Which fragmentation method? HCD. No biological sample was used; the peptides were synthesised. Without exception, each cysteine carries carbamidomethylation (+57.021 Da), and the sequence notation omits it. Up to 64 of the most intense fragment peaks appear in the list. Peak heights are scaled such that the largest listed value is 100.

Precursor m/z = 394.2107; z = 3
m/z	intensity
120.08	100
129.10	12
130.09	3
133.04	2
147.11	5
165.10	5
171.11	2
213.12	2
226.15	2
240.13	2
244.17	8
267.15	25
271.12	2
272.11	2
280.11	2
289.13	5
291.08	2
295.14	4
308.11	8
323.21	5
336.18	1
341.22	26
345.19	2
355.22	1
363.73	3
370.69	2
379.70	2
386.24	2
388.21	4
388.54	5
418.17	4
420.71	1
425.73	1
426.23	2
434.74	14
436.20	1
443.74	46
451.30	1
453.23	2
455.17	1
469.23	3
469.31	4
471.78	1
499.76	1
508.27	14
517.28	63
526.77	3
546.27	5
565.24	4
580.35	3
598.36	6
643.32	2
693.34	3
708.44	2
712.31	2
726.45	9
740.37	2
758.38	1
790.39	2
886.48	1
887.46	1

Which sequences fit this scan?
- FFCKEKPPK (99%)

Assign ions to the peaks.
[(120.08, "F immonium"), (517.28, "y8^2+"), (443.74, "y7^2+"), (341.22, "y3"), (267.15, "a2"), (434.74, "y7-H2O^2+"), (508.27, "y8-H2O^2+"), (129.10, "y1-H2O"), (726.45, "y6"), (244.17, "y2"), (308.11, "FC internal"), (598.36, "y5"), (323.21, "y3-H2O"), (388.54, "precursor-NH3^3+"), (289.13, "CK internal"), (546.27, "CKEK internal"), (147.11, "y1"), (469.31, "y4"), (565.24, "FCKE internal"), (418.17, "CKE internal"), (388.21, "precursor-H2O^3+"), (295.14, "b2"), (469.23, "b7^2+"), (580.35, "y5-H2O"), (130.09, "y1-NH3"), (363.73, "y6^2+"), (280.11, "FC-CO internal"), (133.04, "C(cam) immonium"), (226.15, "y2-H2O"), (345.19, "y8^3+"), (171.11, "y3^2+"), (708.44, "y6-H2O"), (712.31, "b5"), (386.24, "KEK internal"), (420.71, "b6^2+"), (455.17, "b3"), (451.30, "y4-H2O"), (886.48, "y7")]